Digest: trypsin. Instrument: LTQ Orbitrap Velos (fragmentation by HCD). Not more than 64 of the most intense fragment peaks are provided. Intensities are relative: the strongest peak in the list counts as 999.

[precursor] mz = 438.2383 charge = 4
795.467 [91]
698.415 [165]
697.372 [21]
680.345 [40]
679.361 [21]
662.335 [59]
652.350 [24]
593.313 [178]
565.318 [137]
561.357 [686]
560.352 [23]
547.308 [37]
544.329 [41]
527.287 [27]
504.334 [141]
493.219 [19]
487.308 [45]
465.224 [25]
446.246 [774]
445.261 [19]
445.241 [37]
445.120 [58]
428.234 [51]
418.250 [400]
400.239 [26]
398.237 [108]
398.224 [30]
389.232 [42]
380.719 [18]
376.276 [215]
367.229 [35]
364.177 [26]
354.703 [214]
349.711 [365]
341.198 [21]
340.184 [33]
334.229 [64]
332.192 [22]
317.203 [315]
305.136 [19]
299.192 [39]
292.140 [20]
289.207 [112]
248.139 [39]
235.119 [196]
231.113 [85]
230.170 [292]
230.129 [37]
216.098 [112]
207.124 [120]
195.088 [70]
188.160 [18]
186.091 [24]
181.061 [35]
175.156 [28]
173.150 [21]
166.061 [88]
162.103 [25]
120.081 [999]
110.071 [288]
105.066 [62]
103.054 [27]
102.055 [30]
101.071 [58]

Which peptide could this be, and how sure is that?
1. [+229.1629]-SEFSQFPHGQK[+229.1629] [99%]

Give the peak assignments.
* 120.081 = imm. F
* 446.246 = b2
* 561.357 = y3
* 418.250 = a2
* 349.711 = y4(2+)
* 317.203 = b1
* 230.170 = whole tag
* 110.071 = imm. H
* 376.276 = y1
* 235.119 = PH internal
* 593.313 = b3
* 698.415 = y4
* 504.334 = y2
* 565.318 = a3
* 207.124 = PH-CO internal
* 216.098 = SQ internal
* 289.207 = a1
* 398.237 = y5(2+)
* 795.467 = y5
* 195.088 = HG internal
* 662.335 = b4-H2O
* 101.071 = imm. Q
* 428.234 = b2-H2O
* 487.308 = y2-NH3
* 544.329 = y3-NH3
* 680.345 = b4
* 102.055 = imm. E
* 527.287 = y7-NH3(2+)
* 652.350 = a4
* 341.198 = y4-NH3(2+)
* 292.140 = PHG internal